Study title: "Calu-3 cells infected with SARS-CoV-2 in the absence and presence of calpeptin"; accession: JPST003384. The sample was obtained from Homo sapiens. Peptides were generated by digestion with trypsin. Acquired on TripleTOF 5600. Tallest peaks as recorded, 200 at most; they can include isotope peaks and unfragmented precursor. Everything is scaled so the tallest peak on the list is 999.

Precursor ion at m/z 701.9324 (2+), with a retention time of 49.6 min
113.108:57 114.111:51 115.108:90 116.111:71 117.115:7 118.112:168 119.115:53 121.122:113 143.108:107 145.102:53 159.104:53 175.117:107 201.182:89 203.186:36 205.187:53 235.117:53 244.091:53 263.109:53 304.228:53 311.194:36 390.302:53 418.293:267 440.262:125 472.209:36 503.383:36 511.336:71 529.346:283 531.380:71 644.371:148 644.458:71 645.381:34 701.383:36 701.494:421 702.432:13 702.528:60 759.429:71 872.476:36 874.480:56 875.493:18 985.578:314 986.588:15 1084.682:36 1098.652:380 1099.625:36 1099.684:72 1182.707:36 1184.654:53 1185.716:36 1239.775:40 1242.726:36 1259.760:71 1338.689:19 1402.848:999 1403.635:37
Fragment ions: 175.117 y1, 529.346 y4, 644.371 y5, 872.476 y7, 985.578 y8, 418.293 b1, 531.380 b2, 644.458 b3, 511.336 y4-18, 1098.652 b7-17, 390.302 a1, 503.383 a2, 1402.848 precursor, 244.091 int(DQ), 113.108 reporter, 114.111 reporter, 115.108 reporter, 116.111 reporter, 117.115 reporter, 118.112 reporter, 119.115 reporter, 121.122 reporter, 986.588 y8 isotope
Peptide: (itraq8)-LLIDDQLLR
Reliability: firm
Modifications: an iTRAQ 8-plex tag on the N-terminus | Calculated mass: 1401.8498 Da | Mass error: +0.3 ppm | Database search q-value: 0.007 | Protein match: Laminin subunit alpha-3 (LAMA3, Q16787) | Precursor neutral mass: 1401.850 Da | Order taken from the database: Q6-L8